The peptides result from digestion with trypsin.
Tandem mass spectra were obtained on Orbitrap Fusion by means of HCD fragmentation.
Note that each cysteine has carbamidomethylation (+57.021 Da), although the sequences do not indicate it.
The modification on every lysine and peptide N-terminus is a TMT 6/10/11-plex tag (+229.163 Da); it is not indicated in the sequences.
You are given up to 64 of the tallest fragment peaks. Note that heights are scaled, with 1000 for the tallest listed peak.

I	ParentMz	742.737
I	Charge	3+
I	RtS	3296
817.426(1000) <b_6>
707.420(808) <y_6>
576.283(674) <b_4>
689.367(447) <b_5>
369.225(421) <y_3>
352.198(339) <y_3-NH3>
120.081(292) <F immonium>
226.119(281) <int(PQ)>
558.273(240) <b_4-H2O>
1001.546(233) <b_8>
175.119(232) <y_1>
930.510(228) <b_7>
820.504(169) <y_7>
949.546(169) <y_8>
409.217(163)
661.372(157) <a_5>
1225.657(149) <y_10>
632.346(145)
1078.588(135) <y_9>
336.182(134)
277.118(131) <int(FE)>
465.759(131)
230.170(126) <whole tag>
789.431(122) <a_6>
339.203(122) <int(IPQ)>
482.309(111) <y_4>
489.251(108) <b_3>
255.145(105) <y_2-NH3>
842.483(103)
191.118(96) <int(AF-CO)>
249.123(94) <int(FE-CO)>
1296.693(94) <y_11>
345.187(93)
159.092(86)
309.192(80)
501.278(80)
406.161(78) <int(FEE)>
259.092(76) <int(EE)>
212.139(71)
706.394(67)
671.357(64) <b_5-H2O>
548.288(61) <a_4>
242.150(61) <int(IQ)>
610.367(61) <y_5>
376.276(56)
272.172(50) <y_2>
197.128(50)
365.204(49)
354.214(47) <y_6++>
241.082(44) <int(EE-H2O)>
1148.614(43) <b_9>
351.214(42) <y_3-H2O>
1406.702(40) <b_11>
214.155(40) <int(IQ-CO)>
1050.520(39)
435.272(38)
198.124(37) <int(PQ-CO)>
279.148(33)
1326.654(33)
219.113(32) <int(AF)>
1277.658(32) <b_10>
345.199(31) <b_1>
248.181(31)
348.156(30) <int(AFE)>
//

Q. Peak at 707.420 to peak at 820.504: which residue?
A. For a gap of 113.084, the match is leucine or isoleucine (L/I), with residue mass 113.084.

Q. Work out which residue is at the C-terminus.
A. R (arginine).

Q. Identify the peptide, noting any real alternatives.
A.
- DGSSIQIAFEEIPQLPPR	99%

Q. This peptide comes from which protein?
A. C2CD2-like (C2cd2l, F7EUW3), residues 117 to 134.

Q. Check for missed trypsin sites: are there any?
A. Missed cleavages: none.

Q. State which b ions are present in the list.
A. b1, b3, b4, b5, b6, b7, b8, b9, b10 and b11.

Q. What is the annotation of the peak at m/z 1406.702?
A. m/z 1406.702 is identified as b_11, representing the first 11 residues (DGSSIQIAFEE), charge 1+.